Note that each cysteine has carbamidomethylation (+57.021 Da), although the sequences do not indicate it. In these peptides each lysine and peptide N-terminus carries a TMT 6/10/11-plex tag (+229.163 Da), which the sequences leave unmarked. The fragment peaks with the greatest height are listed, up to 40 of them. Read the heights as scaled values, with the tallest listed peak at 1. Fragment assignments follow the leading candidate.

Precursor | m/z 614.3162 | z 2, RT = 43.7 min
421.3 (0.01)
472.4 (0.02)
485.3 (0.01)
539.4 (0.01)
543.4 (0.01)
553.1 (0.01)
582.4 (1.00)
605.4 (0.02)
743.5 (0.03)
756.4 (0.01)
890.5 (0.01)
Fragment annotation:
- y(3), 485.3
- b(2), 472.4
- b(3), 543.4
- b(5), 743.5
- b(6), 890.5
- prec-H2O^2, 605.4
ID: LEAAEM[Oxidation]YR
Certainty: very likely, 90%
Molecular formula: C50[13C]4H87N12[15N]O17S | Calculated mass: 1226.6168 Da | Error: +0.8 ppm | Intensity explained: 9% | Source protein: Uridine 5'-monophosphate synthase (UMPS, P11172) | Protein positions: 460-467 | Precursor neutral mass: 1226.618 Da

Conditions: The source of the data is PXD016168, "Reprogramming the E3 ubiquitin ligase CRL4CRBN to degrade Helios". The sample was taken from Homo sapiens. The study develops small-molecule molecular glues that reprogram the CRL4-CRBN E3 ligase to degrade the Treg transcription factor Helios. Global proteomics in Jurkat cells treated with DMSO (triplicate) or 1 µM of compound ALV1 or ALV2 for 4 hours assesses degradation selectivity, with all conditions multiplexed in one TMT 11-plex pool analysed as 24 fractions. Sample conditions: run type: fraction series; strain: Jurkat; material: cells; health: T-cell acute lymphoblastic leukemia cell line; time: 4 hours; tmt channels: vehicle (DMSO) x3, ALV1 1 µM, ALV2 1 µM; fraction: 19. Protein cleavage by trypsin. The measurements used Orbitrap Fusion Lumos as the mass spectrometer and CID for fragmentation. Fragment tolerance: 0.5 m/z.